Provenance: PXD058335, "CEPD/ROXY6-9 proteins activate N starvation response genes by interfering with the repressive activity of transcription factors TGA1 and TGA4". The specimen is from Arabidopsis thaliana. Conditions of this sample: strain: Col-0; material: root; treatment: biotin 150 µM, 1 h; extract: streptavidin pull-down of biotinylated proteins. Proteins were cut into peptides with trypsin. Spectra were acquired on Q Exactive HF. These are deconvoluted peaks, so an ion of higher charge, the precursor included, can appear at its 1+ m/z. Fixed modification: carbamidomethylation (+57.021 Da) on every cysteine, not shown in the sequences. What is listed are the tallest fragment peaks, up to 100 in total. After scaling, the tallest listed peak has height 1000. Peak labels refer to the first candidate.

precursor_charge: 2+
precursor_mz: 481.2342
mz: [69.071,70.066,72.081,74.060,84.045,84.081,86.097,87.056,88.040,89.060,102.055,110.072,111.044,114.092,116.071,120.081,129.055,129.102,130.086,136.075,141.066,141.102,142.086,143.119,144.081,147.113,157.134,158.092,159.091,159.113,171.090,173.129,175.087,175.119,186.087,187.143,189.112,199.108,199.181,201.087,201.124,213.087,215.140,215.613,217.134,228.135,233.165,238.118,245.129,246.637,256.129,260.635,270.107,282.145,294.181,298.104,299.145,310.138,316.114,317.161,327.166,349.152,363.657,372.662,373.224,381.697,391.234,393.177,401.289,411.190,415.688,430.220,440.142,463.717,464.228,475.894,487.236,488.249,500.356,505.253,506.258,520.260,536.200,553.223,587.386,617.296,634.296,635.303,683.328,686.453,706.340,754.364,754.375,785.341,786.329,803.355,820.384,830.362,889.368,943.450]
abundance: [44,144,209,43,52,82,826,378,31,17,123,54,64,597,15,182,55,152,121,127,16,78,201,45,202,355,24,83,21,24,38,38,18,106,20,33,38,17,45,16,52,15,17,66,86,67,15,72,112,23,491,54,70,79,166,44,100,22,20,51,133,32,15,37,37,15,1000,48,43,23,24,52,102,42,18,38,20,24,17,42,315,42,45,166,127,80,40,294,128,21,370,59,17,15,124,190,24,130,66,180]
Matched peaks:
  70.066 imm P
  84.045 imm E-H2O
  84.081 imm K-NH3
  86.097 imm L/I
  87.056 imm N
  88.040 imm D
  102.055 imm E
  114.092 a1
  120.081 imm F
  129.102 y1-H2O
  130.086 y1-NH3
  142.086 b1
  147.113 y1
  158.092 int NA-CO
  186.087 int NA
  201.087 int AE
  213.087 int DP
  217.134 int PF-CO
  228.135 a2
  238.118 b2-H2O
  245.129 int PF
  256.129 b2
  294.181 y2
  298.104 int AED-H2O
  310.138 b3-NH3
  316.114 int AED
  327.166 b3
  373.224 y3-H2O
  391.234 y3
  488.249 y4-H2O
  506.258 y4
  553.223 b5-H2O
  617.296 y5-H2O
  635.303 y5
  706.340 y6
  803.355 y7-NH3
  820.384 y7
Suggested sequence: [Formyl]-INAEDPFK [0.90]
PTMs: formylation on the N-terminus | Chemical formula: C43H64N10O15 | Error: -1.5 ppm | Share of listed intensity explained: 67% | Cleavages seen: 7 of 7 | Measured neutral mass: 960.454 Da | Order not fixed by the main ion series: none